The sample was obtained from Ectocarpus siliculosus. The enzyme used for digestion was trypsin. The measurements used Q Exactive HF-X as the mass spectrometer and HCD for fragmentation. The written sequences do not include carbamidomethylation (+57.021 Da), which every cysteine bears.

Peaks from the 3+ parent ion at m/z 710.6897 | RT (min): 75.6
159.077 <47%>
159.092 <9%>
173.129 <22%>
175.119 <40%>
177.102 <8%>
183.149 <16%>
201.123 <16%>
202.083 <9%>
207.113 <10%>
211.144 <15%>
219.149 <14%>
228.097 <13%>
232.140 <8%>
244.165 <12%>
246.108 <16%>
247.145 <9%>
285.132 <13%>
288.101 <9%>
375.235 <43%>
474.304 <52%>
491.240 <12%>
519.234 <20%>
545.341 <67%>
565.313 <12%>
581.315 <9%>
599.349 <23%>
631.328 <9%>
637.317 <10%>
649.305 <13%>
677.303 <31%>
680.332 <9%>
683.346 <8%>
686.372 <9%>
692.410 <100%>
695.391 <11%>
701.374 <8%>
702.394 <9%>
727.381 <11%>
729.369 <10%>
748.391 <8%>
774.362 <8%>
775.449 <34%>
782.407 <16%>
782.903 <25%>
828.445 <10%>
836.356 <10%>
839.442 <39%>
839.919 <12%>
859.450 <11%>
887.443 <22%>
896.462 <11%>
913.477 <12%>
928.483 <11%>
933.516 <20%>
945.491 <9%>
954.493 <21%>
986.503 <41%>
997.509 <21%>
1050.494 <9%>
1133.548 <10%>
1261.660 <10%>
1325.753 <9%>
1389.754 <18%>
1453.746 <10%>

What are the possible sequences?
1) SASFFHPIVM(+15.99)GTM(+15.99)FAVSLR (0.99)

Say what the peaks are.
159.08 -> b2, 173.13 -> SL-CO internal, 175.12 -> y1, 183.15 -> PI-CO internal, 201.12 -> SL internal, 211.14 -> PI internal, 228.10 -> b3-H2O, 246.11 -> b3, 285.13 -> FH internal, 375.24 -> y3, 474.30 -> y4, 519.23 -> SFFH internal, 545.34 -> y5, 677.30 -> b6, 692.41 -> y6, 727.38 -> y13²⁺, 774.36 -> b7, 775.45 -> y7-CH4SO, 839.44 -> y7, 859.45 -> a8, 887.44 -> b8, 933.52 -> y9-CH4SO, 986.50 -> b9, 997.51 -> y9, 1133.55 -> b10, 1389.75 -> y13-CH4SO, 1453.75 -> y13

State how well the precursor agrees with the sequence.
m/z calculated: 710.6885. Resulting error: +1.6 ppm.

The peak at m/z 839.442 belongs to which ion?
For m/z 839.442, the assignment is y7: the last 7 residues (MFAVSLR), charge 1+.

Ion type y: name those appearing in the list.
y1, y3, y4, y5, y6, y7, y9 and y13.